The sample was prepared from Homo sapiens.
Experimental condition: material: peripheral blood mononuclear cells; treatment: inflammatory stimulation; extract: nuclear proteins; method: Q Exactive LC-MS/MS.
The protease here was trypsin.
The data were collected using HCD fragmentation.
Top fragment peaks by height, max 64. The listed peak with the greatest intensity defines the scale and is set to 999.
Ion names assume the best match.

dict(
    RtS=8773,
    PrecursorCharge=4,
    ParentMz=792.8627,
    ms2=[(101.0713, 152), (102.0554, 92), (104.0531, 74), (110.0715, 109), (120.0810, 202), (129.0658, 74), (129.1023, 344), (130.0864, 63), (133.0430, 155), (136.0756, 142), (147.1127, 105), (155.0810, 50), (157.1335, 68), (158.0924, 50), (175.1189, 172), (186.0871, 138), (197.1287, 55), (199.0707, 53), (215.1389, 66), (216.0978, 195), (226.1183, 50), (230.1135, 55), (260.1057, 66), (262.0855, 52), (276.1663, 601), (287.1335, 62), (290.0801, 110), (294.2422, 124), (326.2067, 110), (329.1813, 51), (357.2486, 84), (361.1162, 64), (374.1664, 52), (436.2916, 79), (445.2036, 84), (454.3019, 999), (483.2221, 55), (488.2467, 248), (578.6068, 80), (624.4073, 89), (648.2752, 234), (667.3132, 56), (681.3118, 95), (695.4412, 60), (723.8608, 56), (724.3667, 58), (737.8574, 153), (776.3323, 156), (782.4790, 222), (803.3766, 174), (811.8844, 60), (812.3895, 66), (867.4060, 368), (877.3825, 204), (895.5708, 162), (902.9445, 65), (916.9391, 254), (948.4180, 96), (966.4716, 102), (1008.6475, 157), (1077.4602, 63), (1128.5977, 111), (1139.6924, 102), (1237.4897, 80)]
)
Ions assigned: 175.1189 y1 +R, 276.1663 y2 +T, 488.2467 y4 +PD, 648.2752 y5 +C[Carbamidomethyl], 776.3323 y6 +Q, 877.3825 y7 +T, 948.4180 y8 +A, 1077.4602 y9 +E, 1237.4897 y10 +C[Carbamidomethyl], 186.0871 b2 +AN, 681.3118 b11^2, 737.8574 b12^2 +I, 803.3766 b13^2 +M, 867.4060 b14^2 +Q, 578.6068 b14^3, 916.9391 b15^2 +V, 966.4716 b16^2 +V, 374.1664 y3-NH3, 158.0924 a2, 230.1135 int. TQ, 260.1057 int. MQ, 262.0855 int. C[Carbamidomethyl]E-CO, 290.0801 int. C[Carbamidomethyl]E, 361.1162 int. C[Carbamidomethyl]EA, 101.0713 imm Q, 102.0554 imm E, 104.0531 imm M, 110.0715 imm H, 120.0810 imm F, 133.0430 imm C(cam)
Best candidate: ANFDKESERHFIMQVVC[Carbamidomethyl]EATQC[Carbamidomethyl]PDTR (confident, 99%)
Modified residues: carbamidomethylation on C17 and carbamidomethylation on C22 | Formula: C132H206N40O45S3 | Theoretical neutral mass: 3167.4223 Da | Error: -0.2 ppm | Backbone bonds with an ion: 15 of 25 | Protein match: Importin subunit beta-1 (KPNB1, Q14974) | Protein's organism: Homo sapiens | Neutral mass: 3167.422 Da | Order not fixed by the main ion series: A1-N2, F3-F11, P23-D24